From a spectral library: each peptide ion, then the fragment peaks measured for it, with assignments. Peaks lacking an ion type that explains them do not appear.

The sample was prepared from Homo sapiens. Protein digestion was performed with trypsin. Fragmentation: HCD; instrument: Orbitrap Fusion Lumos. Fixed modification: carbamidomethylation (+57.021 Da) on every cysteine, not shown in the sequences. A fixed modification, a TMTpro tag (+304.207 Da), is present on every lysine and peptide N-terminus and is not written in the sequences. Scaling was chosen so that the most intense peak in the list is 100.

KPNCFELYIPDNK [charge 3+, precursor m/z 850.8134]
120.081 / 2% = imm F
136.076 / 4% = imm Y
213.087 / 2% = internal PD
305.215 / 7% = tag ion
369.262 / 9% = b1²⁺
372.133 / 1% = internal PNC
389.225 / 11% = y4²⁺
445.767 / 2% = y5²⁺
451.320 / 11% = y1
474.811 / 1% = b3²⁺
548.337 / 2% = y2-NH3
554.826 / 5% = b4²⁺
565.363 / 22% = y2
628.360 / 9% = b5²⁺
648.246 / 1% = internal PNCFE
663.365 / 1% = y3-NH3
680.391 / 7% = y3
692.881 / 70% = b6²⁺
709.523 / 3% = a1
737.517 / 17% = b1
740.910 / 1% = b7-NH3²⁺
749.423 / 76% = b7²⁺
759.431 / 2% = y4-H2O
760.417 / 3% = y4-NH3
761.328 / 3% = internal PNCFEL
777.443 / 100% = y4
821.947 / 2% = b8-H2O²⁺
830.954 / 53% = b8²⁺
873.499 / 3% = y5-NH3
887.495 / 5% = b9²⁺
887.997 / 7% = b9²⁺ 13C
890.526 / 12% = y5
1053.589 / 7% = y6
1166.674 / 3% = y7
1384.756 / 3% = b6
1497.835 / 4% = b7
1660.898 / 7% = b8
1773.985 / 4% = b9
1813.907 / 2% = y12
1814.916 / 3% = y12 13C
Match probability: 0.99

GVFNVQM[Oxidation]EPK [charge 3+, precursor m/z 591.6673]
120.081 / 15% = imm F
228.134 / 3% = internal VQ
249.090 / 7% = internal M[Oxidation]E-CO
259.074 / 13% = internal M[Oxidation]E-H2O
262.118 / 6% = internal FN
274.690 / 18% = y2²⁺
276.101 / 4% = internal QM[Oxidation]
277.085 / 8% = internal M[Oxidation]E
305.214 / 8% = tag ion
362.236 / 9% = b1
387.133 / 4% = internal QM[Oxidation]E-H2O
405.144 / 2% = internal QM[Oxidation]E
433.309 / 6% = a2
451.320 / 32% = y1
461.304 / 38% = b2
467.753 / 3% = y5-H2O²⁺
548.373 / 100% = y2
608.373 / 28% = b3
659.405 / 10% = y3-H2O
677.415 / 7% = y3
694.421 / 5% = a4
722.416 / 74% = b4
760.452 / 6% = y4-CH4SO
793.489 / 8% = a5
821.484 / 20% = b5
824.452 / 6% = y4
921.543 / 2% = a6
949.542 / 6% = b6
Match probability: 0.99

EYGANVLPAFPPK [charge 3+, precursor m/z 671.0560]
120.081 / 11% = imm F
136.076 / 6% = imm Y
141.102 / 12% = internal PA-CO
169.097 / 23% = internal PA
186.087 / 4% = internal AN
195.113 / 1% = internal PP
211.144 / 2% = internal LP
217.134 / 5% = internal FP-CO
243.109 / 3% = internal GAN
245.129 / 3% = internal FP
274.690 / 15% = y2²⁺
282.181 / 3% = internal LPA
305.215 / 7% = tag ion
316.166 / 11% = internal PAF
323.217 / 41% = y3²⁺
396.751 / 3% = y4²⁺
406.172 / 3% = internal YGAN
413.219 / 3% = internal PAFP
434.257 / 15% = b1
451.321 / 43% = y1
480.795 / 2% = y6²⁺
548.373 / 56% = y2
597.322 / 6% = b2
627.416 / 3% = y3-H2O
636.332 / 1% = b3-H2O
645.426 / 100% = y3
654.343 / 20% = b3
697.385 / 3% = a4
725.380 / 25% = b4
792.495 / 10% = y4
811.427 / 5% = a5
839.422 / 93% = b5
863.533 / 2% = y5
910.496 / 10% = a6
938.491 / 60% = b6
960.584 / 21% = y6
1023.579 / 4% = a7
1051.575 / 42% = b7
1219.665 / 3% = b9
Match probability: 0.99

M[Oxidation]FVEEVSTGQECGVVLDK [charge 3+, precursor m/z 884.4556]
171.076 / 4% = internal ST-H2O
186.087 / 6% = internal GQ
189.087 / 4% = internal ST
218.059 / 5% = internal CG
258.108 / 10% = internal QE
259.092 / 6% = internal EE
287.135 / 9% = internal TGQ
290.080 / 5% = internal EC
305.214 / 9% = tag ion
315.130 / 5% = internal GQE
317.128 / 19% = internal CGV
347.102 / 5% = internal ECG
374.166 / 7% = internal STGQ
416.177 / 6% = internal TGQE
451.320 / 76% = y1
452.250 / 13% = b1
566.347 / 86% = y2
599.318 / 18% = b2
634.388 / 7% = b3-CH4SO
679.431 / 100% = y3
698.386 / 36% = b3
763.431 / 9% = b4-CH4SO
778.499 / 96% = y4
827.429 / 28% = b4
877.566 / 9% = y5
892.473 / 16% = b5-CH4SO
934.588 / 19% = y6
956.471 / 64% = b5
991.541 / 22% = b6-CH4SO
1027.545 / 5% = a6
1055.539 / 72% = b6
1078.572 / 9% = b7-CH4SO
1094.616 / 20% = y7
1124.562 / 10% = b7-H2O
1142.570 / 25% = b7
1223.659 / 8% = y8
1225.609 / 12% = b8-H2O
1243.621 / 10% = b8
1300.641 / 6% = b9
1301.644 / 7% = b9 13C
1428.700 / 6% = b10
1429.700 / 8% = b10 13C
1557.748 / 7% = b11
Match probability: 0.99

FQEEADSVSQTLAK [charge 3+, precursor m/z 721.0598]
159.113 / 3% = internal SV-CO
187.108 / 3% = internal SV
187.144 / 4% = internal TL-CO
203.066 / 3% = internal DS
212.103 / 5% = internal QT-H2O
215.139 / 3% = internal TL
216.098 / 10% = internal SQ
230.113 / 2% = internal QT
241.082 / 3% = internal EE-H2O
256.093 / 9% = internal ADS-H2O
256.129 / 3% = internal SVS-H2O
259.092 / 4% = internal EE
274.103 / 1% = internal ADS
274.140 / 2% = internal SVS
299.135 / 21% = internal SQT-H2O
305.214 / 5% = tag ion
317.145 / 8% = internal SQT
423.772 / 3% = y5-H2O²⁺
424.288 / 2% = a1
451.320 / 56% = y1
452.283 / 16% = b1
522.357 / 100% = y2
580.342 / 23% = b2
635.441 / 38% = y3
681.390 / 2% = a3
709.384 / 28% = b3
718.477 / 2% = y4-H2O
736.489 / 27% = y4
810.433 / 4% = a4
838.427 / 37% = b4
847.523 / 3% = y5-NH3
864.547 / 5% = y5
881.467 / 2% = a5
909.463 / 19% = b5
933.568 / 5% = y6-H2O
934.556 / 2% = y6-NH3
951.579 / 14% = y6
1024.490 / 31% = b6
1083.528 / 3% = a7
1093.511 / 43% = b7-H2O
1111.521 / 36% = b7
1182.594 / 4% = a8
1192.579 / 17% = b8-H2O
1210.590 / 21% = b8
1279.611 / 7% = b9-H2O
1297.623 / 11% = b9
1425.681 / 2% = b10
1508.716 / 3% = b11-H2O
Match probability: 0.99

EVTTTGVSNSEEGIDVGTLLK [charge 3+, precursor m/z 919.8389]
199.071 / 4% = internal SE-H2O
202.082 / 5% = internal SN
217.082 / 6% = internal SE
226.118 / 4% = internal GVS-H2O
244.129 / 21% = internal GVS
259.092 / 4% = internal EE
286.139 / 6% = internal GID
298.102 / 3% = internal EEG-H2O
305.214 / 13% = tag ion
316.114 / 3% = internal EEG
415.182 / 6% = internal EGID
434.257 / 8% = b1
451.320 / 84% = y1
460.168 / 4% = internal NSEE
505.330 / 3% = a2
533.325 / 12% = b2
564.404 / 100% = y2
634.373 / 20% = b3
677.488 / 28% = y3
735.421 / 19% = b4
778.535 / 15% = y4
817.545 / 11% = y5-H2O
818.458 / 6% = b5-H2O
835.557 / 52% = y5
836.468 / 23% = b5
875.480 / 6% = b6-H2O
893.490 / 37% = b6
934.627 / 10% = y6
964.561 / 9% = a7
992.558 / 86% = b7
1031.642 / 6% = y7-H2O
1049.652 / 27% = y7
1061.580 / 4% = b8-H2O
1079.589 / 26% = b8
1175.621 / 4% = b9-H2O
1193.632 / 21% = b9
1201.739 / 4% = y9-H2O
1280.668 / 12% = b10
1409.706 / 18% = b11
1538.746 / 6% = b12
1539.750 / 8% = b12 13C
1595.771 / 12% = b13
Match probability: 0.99